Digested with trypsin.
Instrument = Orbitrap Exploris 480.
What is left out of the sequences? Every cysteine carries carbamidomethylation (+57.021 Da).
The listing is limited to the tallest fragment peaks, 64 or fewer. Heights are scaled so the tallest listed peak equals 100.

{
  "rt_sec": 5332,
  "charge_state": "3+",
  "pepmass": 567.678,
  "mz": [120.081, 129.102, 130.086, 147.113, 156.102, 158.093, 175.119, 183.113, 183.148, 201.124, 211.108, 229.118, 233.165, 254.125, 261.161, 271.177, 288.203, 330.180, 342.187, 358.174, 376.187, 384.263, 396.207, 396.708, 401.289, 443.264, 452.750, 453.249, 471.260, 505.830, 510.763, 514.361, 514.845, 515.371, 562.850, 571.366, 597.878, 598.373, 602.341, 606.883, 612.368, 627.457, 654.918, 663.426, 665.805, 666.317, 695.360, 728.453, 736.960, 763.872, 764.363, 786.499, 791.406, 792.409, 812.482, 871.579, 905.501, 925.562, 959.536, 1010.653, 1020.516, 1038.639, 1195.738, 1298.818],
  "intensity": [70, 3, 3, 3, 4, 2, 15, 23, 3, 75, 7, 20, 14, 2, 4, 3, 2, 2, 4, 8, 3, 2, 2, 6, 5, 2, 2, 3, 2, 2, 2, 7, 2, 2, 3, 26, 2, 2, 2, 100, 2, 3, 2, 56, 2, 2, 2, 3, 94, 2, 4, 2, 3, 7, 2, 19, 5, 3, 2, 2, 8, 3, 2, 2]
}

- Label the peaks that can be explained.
  y1 = 175.119; y2 = 288.203; y3 = 401.289; y5 = 627.457; y7 = 871.579; y9++ = 571.366; y10++ = 606.883; y11++ = 663.426; y12++ = 736.960; y13++ = 786.499; b2 = 229.118; b3 = 376.187; y1-NH3 = 158.093; y2-NH3 = 271.177; y3-NH3 = 384.263; y8-NH3 = 1010.653; y8-NH3++ = 505.830; y9-NH3++ = 562.850; y10-NH3 = 1195.738; y10-NH3++ = 598.373; y11-NH3++ = 654.918; y12-NH3++ = 728.453; b2-H2O = 211.108; b3-H2O = 358.174; b4-H2O = 471.260; a2 = 201.124; internal FL-CO = 233.165; internal FL = 261.161; internal ANR = 342.187; F immonium = 120.081

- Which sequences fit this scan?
  EVFLANRPFLLLIR [almost certain, 99%]

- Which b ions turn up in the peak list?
  b2 and b3.

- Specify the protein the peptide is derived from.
  Antithrombin-III (serpinc1, A0A8P4GC31), residues 421 to 434.

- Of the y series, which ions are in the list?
  y1, y2, y3, y5, y7, y9, y10, y11, y12 and y13.